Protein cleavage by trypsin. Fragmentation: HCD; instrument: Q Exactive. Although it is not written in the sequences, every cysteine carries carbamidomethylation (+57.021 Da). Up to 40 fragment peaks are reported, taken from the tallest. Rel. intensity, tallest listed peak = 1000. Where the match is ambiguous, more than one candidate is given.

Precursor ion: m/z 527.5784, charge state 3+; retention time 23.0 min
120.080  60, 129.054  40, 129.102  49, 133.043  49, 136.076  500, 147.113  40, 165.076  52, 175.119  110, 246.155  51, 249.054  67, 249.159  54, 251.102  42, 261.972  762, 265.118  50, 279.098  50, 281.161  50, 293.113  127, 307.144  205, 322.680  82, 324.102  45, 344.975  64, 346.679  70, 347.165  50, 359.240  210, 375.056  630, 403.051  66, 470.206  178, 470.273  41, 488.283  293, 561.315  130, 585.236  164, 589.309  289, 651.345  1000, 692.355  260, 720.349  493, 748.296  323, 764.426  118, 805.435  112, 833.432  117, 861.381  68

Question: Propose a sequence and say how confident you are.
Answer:
1. IRDGFMIYDYCK [99%]

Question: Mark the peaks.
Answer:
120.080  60 immonium F, 129.054  40 unknown, 129.102  49 y1-18, 133.043  49 immonium C(cam), 136.076  500 immonium Y, 147.113  40 y1, 165.076  52 unknown, 175.119  110 unknown, 246.155  51 unknown, 249.054  67 unknown, 249.159  54 unknown, 251.102  42 unknown, 261.972  762 unknown, 265.118  50 unknown, 279.098  50 unknown, 281.161  50 unknown, 293.113  127 unknown, 307.144  205 y2, 322.680  82 unknown, 324.102  45 unknown, 344.975  64 unknown, 346.679  70 unknown, 347.165  50 unknown, 359.240  210 unknown, 375.056  630 unknown, 403.051  66 unknown, 470.206  178 y3, 470.273  41 unknown, 488.283  293 unknown, 561.315  130 a5, 585.236  164 y4, 589.309  289 b5, 651.345  1000 unknown, 692.355  260 a6, 720.349  493 b6, 748.296  323 y5, 764.426  118 unknown, 805.435  112 a7, 833.432  117 b7, 861.381  68 y6

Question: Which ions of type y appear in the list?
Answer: y1, y2, y3, y4, y5 and y6.

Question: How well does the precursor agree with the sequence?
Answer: Theoretical m/z 527.5794; mass error -1.9 ppm.

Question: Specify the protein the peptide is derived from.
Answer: Probable xyloglucan endotransglucosylase/hydrolase protein 26 (XTH26, Q9SVV2, Arabidopsis thaliana), residues 263 to 274; the same sequence is also encoded elsewhere (other genes: 1).